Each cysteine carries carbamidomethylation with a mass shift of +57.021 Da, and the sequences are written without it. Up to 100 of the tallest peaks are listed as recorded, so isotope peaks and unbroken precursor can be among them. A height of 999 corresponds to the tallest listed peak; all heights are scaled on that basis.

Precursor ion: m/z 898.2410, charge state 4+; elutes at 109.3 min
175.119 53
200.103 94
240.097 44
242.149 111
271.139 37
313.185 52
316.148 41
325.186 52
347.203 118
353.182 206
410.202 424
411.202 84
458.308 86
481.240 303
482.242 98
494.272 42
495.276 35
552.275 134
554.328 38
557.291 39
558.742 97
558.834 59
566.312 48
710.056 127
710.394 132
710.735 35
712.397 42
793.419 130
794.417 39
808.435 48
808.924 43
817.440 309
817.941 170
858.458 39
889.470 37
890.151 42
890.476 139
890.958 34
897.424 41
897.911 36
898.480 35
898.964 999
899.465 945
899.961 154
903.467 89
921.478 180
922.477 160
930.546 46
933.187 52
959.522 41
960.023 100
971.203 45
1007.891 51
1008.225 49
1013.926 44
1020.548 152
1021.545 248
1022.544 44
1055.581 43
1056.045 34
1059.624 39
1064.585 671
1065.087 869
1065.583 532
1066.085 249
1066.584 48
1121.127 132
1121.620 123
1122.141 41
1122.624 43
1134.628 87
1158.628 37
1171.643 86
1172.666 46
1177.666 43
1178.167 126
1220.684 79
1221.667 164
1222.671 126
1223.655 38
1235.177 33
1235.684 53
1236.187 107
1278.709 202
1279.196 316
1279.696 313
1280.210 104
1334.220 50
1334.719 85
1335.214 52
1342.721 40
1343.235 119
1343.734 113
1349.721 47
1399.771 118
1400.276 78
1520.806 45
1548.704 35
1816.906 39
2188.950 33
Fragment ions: 175.119 y1 +R | 458.308 y4 +AVI | 930.546 y8 | 959.522 y16++ | 1064.585 y18++ +PI | 710.056 y18+++ | 1121.127 y19++ +L | 1177.666 y20++ +L | 1235.177 y21++ +D | 1278.709 y22++ +S | 1342.721 y23++ +Q | 933.187 y24+++ +L | 240.097 b2 +[Gln->pyro-Glu]-QQ | 353.182 b3 +L | 410.202 b4 +G | 481.240 b5 +A | 552.275 b6 +A | 793.419 b8 +QI | 1349.721 b13 | 1055.581 y18-H2O++ | 1334.220 y23-NH3++ | 889.470 b9-NH3 | 325.186 a3 | 200.103 int AQ | 242.149 int QL | 271.139 int AAQ | 313.185 int AQI | 316.148 int SDL | 411.202 b4 13C | 482.242 b5 13C | 710.394 y18+++ 13C | 794.417 b8 13C | 1065.087 y18++ 13C | 1065.583 y18++ 13C2 | 1066.085 y18++ 13C3 | 1121.620 y19++ 13C | 1235.684 y21++ 13C | 1236.187 y21++ 13C2 | 1334.719 y23-NH3++ 13C | 1335.214 y23-NH3++ 13C2
Likeliest peptide: [Gln->pyro-Glu]-QQLGAAQILQSDLLPILTQHHQDKPLFDAVIR 99%
Modified residues: cyclisation to pyroglutamate on the N-terminus; Chemical formula: C162H261N45O47; Calculated monoisotopic mass: 3588.9417 Da; Error: -1.9 ppm; Cleavages seen: 16 of 31; Protein: Protein timeless homolog (TIMELESS, Q9UNS1); Position in protein: 53-84; Protein's organism: Homo sapiens; Measured neutral mass: 3588.935 Da; Residues the ladder does not order: Q1-Q2, Q7-I8, P15-I16, L17-K24, P25-D28, A29-I31

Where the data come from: The sample material stems from Homo sapiens. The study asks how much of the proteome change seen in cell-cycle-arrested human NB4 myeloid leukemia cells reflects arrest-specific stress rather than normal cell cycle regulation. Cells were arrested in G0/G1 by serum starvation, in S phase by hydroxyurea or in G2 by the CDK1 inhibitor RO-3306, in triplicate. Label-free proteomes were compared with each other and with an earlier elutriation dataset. Conditions of this sample: strain: NB4; material: cells; medium: RPMI-1640; method: label-free nanoLC-MS/MS, Q Exactive, Top10 HCD. The proteins had been digested by trypsin. How were the ions fragmented? By HCD.